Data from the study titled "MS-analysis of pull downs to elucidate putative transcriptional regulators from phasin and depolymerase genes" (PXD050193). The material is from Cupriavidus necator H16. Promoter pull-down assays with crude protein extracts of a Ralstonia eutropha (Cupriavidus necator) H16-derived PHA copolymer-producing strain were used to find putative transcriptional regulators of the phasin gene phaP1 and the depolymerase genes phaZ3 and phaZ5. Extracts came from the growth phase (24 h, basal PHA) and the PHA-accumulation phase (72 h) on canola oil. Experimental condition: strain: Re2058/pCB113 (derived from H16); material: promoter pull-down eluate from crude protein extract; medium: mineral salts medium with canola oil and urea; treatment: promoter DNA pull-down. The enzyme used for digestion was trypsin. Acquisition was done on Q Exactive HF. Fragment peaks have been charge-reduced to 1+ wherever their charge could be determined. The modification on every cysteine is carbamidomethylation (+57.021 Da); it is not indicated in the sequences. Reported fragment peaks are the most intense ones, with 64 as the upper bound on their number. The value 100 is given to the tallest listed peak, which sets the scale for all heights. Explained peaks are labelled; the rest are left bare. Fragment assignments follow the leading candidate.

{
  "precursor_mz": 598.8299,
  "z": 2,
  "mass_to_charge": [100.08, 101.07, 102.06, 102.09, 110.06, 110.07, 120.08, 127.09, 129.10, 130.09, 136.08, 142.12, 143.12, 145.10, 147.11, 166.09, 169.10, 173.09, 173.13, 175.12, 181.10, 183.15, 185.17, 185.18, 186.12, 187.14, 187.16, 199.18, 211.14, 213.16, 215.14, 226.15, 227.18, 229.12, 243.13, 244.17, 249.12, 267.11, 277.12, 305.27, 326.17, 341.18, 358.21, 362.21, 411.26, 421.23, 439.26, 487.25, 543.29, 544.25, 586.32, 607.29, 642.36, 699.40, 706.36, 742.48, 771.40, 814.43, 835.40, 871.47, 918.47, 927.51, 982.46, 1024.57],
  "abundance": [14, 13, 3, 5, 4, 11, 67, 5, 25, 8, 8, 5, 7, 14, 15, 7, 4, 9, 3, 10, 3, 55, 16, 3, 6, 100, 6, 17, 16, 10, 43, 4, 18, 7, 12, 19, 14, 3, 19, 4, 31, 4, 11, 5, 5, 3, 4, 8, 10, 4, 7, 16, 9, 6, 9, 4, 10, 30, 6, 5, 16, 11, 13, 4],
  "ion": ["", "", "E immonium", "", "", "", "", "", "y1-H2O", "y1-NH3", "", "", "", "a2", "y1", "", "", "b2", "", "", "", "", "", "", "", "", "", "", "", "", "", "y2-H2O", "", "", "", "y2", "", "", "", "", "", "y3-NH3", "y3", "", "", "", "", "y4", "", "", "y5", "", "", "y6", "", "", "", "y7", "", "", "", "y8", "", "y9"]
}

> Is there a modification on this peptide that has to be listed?
Negative.

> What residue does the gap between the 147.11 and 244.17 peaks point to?
It works out to 97.06, which fits proline (P) (residue mass 97.05).

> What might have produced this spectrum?
ATPLDIVENPK, almost certain, 99%

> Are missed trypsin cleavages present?
None present.

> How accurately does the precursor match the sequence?
Since the calculated m/z is 598.8297, the error works out to +0.3 ppm.

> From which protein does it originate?
Lipoprotein (H16_A0813, Q0KDG1), residues 161 to 171.

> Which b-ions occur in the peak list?
b2.